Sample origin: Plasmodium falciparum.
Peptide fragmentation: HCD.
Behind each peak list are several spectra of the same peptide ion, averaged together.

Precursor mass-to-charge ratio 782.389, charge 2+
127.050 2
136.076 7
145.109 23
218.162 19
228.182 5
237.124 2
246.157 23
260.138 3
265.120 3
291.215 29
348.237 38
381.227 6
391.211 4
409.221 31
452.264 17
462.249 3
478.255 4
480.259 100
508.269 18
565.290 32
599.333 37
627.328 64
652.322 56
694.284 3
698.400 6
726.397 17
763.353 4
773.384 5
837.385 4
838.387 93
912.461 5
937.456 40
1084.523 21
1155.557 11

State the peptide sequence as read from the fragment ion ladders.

The precursor sits at m/z 782.389 with charge 2+, so the neutral mass is 1562.763 Da.

y series (read from the C-terminus; start 19.018, water plus a proton):
y1 291.215: +272.197 = K(+144.10)
y2 348.237: +57.022 = G
y 508.269: +160.032 = a gap, perhaps C + G
y 565.290: +57.021 = G
y 652.322: +87.032 = S
y 838.387: +186.065 = a gap, perhaps W, or A + D, or E + G
y 937.456: +99.069 = V
y 1084.523: +147.067 = F
y 1155.557: +71.034 = A
Step from the final y ion to the whole peptide (MH+): 408.21 = a gap, perhaps T + Y, after taking off the terminal +144.10

From a start of one proton (1.007), the b ions read from the N-terminal end:
b1 246.157: +245.150 = T with the terminal +144.10
b2 409.221: +163.064 = Y
b3 480.259: +71.038 = A
b4 627.328: +147.069 = F
b5 726.397: +99.069 = V
b 912.461: +186.064 = a gap, perhaps W, or A + D, or E + G

What the steps support is [+144.1021]-TYAFV<186.064>SG<160.032>GK[+144.1021]; they leave the rest open.

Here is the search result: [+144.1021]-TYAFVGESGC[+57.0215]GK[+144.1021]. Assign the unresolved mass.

186.064: GE, 186.064 by calculation
160.032: C[+57.0215], 160.031 by calculation
Calculated mass 1562.764 Da; observed 1562.763 Da.

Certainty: 0.99
Peak assignments:
imm. Y: 136.076
cleaved tag: 145.109
a1: 218.162
b1: 246.157
y1: 291.215
y2: 348.237
a2: 381.227
b2-H2O: 391.211
b2: 409.221
a3: 452.264
b3-H2O: 462.249
b3: 480.259
y3: 508.269
y4: 565.290
a4: 599.333
b4: 627.328
y5: 652.322
a5: 698.400
b5: 726.397
y6-H2O: 763.353
parent-H2O(2+): 773.384
y7: 838.387
b7: 912.461
y8: 937.456
y9: 1084.523
y10: 1155.557